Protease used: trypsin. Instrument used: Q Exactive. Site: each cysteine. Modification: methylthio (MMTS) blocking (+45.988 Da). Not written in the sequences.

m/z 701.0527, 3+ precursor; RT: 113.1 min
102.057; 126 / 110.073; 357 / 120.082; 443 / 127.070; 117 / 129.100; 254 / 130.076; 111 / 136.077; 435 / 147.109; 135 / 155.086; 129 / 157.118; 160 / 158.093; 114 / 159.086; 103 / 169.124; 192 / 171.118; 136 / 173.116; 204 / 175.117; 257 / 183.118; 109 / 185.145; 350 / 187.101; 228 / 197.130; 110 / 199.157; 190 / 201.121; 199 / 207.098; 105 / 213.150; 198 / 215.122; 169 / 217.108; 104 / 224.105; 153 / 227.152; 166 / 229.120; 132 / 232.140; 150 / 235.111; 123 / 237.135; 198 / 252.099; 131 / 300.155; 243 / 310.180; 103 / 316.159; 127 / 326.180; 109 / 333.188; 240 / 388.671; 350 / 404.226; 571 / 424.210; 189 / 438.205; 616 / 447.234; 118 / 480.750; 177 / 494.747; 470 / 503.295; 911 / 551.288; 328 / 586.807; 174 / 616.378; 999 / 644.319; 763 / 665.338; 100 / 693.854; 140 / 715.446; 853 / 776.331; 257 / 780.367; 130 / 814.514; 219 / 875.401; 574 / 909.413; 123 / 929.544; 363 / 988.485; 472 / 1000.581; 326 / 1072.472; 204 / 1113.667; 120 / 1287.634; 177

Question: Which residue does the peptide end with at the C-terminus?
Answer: Arginine, R.

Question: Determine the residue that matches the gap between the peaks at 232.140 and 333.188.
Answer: A residue mass of 101.048, that of threonine (T), matches the observed gap of 101.048.

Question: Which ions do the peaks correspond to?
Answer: 175.117 y1 +R, 232.140 y2 +G, 333.188 y3 +T, 404.226 y4 +A, 503.295 y5 +V, 616.378 y6 +L, 715.446 y7 +V, 814.514 y8 +V, 929.544 y9 +D, 1000.581 y10 +A, 1113.667 y11 +L, 237.135 b2 +VH, 776.331 b7, 388.671 b7^2, 875.401 b8 +V, 438.205 b8^2, 988.485 b9 +I, 494.747 b9^2, 551.288 b10^2 +L, 586.807 b11^2 +A, 1287.634 b12 +D, 644.319 b12^2, 693.854 b13^2 +V, 158.093 y1-NH3, 316.159 y3-NH3, 229.120 EV internal, 300.155 LAD internal, 102.057 imm. E, 110.073 imm. H

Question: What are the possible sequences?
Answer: VHTDHGEVILADVVLVATGR
Confidence in the match: 99%
Likely co-fragmented peptide: NGPVEVSFTVYEDFAHYK/3 at m/z 701.34, with 447.234 y3, 665.338 y5, 780.367 y6, 909.413 y7, 1072.472 y8